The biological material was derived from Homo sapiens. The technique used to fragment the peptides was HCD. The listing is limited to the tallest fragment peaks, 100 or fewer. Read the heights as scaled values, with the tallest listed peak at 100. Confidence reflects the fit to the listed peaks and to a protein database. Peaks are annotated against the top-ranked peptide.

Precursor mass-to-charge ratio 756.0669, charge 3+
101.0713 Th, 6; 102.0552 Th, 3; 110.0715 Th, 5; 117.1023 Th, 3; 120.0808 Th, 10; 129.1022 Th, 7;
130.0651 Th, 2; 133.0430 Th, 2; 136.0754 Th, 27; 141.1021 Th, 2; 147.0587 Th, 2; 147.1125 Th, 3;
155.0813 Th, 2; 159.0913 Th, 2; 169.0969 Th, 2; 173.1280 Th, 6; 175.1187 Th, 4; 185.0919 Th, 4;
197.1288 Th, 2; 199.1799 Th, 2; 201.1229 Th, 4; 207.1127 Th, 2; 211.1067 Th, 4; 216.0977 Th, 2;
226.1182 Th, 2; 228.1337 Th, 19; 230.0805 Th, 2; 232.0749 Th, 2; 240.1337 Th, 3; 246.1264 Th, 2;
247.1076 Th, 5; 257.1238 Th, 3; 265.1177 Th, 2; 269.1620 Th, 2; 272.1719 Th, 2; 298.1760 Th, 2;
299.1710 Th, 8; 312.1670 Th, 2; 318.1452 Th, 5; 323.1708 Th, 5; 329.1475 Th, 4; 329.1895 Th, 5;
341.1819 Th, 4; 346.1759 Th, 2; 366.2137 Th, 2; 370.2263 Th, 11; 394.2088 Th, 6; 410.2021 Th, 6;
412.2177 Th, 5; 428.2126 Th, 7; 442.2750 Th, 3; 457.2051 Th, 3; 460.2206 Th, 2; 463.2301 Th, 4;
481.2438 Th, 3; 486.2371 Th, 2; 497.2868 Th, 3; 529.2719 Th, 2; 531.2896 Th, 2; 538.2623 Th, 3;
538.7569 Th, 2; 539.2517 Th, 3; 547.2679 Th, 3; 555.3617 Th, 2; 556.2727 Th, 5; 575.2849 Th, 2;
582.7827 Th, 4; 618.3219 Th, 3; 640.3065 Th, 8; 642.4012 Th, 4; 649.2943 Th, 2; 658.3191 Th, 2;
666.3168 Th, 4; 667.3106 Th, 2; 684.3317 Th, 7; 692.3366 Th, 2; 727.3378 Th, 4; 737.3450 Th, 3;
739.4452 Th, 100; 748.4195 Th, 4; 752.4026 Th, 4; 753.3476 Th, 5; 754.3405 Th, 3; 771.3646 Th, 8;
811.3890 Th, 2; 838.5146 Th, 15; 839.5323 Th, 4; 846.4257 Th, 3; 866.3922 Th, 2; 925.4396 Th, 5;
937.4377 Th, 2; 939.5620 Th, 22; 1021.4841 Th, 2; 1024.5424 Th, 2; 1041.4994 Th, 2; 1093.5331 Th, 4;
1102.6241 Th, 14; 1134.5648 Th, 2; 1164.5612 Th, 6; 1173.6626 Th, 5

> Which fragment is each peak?
ion	m/z
y1	175.12
y2	272.17
y3	329.19
y4	442.28
y5	555.36
y7	739.45
y7^2	370.23
y8	838.51
y9	939.56
y10	1102.62
y11	1173.66
y15^2	748.42
b2	228.13
b3	299.17
b4	428.21
b5	556.27
b6	684.33
b7	771.36
b9	925.44
b11	1093.53
b12	1164.56
y3-NH3	312.17
b2-NH3	211.11
b4-H2O	410.20
b5-H2O	538.26
b5-NH3	539.25
b6-H2O	666.32
b6-NH3	667.31
b7-H2O	753.35
b7-NH3	754.34
PA-CO internal	141.10
PG internal	155.08
PA internal	169.10
TV-CO internal	173.13
SP internal	185.09
VP internal	197.13
TV internal	201.12
QS internal	216.10
GPA internal	226.12
PAA internal	240.13
YT-H2O internal	247.11
QQ internal	257.12
YT internal	265.12
TVP internal	298.18
PGPA internal	323.17
QAE internal	329.15
PGPAA internal	394.21
QAEQ internal	457.21
imm. Q	101.07
imm. E	102.06
imm. Y	136.08

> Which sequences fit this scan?
VQAEQQSPGPAAYTVPSLLGPR
Conf.: secure

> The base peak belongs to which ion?
The ion observed at m/z 739.4452 is y7. It represents the last 7 residues (PSLLGPR), charge 1+.

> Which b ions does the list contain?
b2, b3, b4, b5, b6, b7, b9, b11 and b12.